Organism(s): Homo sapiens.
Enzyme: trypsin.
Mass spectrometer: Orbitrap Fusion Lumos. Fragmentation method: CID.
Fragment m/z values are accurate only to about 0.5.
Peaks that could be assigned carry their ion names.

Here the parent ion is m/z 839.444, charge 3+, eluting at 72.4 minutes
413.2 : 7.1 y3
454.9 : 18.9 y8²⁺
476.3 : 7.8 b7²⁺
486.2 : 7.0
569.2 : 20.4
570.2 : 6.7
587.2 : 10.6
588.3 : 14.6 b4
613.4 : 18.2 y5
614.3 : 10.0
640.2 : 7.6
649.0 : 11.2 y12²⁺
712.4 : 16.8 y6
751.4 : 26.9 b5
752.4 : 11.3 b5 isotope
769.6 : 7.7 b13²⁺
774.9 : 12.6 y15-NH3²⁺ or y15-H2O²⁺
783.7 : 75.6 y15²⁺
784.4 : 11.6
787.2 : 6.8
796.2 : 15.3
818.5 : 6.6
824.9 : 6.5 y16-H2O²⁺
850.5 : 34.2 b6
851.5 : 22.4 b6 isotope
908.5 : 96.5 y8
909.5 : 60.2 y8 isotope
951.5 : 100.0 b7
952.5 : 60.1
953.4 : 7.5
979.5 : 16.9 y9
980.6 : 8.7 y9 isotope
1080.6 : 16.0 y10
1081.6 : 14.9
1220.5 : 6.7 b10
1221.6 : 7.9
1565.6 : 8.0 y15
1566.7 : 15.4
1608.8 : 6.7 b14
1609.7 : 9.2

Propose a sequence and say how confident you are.
(tmt)-TSVAYVTPGDSETAPVVTVTHR
Probability correct: 0.99

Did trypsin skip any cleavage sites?
The peptide contains none.